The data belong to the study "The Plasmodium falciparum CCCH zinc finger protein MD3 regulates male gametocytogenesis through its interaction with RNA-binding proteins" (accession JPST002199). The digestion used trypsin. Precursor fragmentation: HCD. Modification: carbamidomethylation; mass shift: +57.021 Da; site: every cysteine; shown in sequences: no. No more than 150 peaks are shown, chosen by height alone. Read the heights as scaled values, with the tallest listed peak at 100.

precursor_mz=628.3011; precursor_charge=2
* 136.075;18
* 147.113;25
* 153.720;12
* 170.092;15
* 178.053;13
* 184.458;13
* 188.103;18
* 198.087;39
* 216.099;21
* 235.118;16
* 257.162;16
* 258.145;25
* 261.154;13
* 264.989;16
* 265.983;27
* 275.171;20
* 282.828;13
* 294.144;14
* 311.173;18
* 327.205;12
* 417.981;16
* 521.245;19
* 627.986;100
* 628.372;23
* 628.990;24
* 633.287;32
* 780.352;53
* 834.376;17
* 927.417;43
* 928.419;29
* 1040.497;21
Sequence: QSIFFNDEQK
P(correct): 99%
Mods: none
Calculated monoisotopic mass: 1254.5881 Da
Mass error: -0.3 ppm
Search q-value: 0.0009
Precursor neutral mass: 1254.588 Da
Ion assignments: 147.113 (y1 +K), 275.171 (y2 +Q), 633.287 (y5 +NDE), 780.352 (y6 +F), 927.417 (y7 +F), 1040.497 (y8 +I), 216.099 (b2 +QS), 257.162 (y2-H2O), 258.145 (y2-NH3), 198.087 (b2-H2O), 311.173 (b3-H2O), 834.376 (b7-H2O), 188.103 (a2), 928.419 (y7 isotope)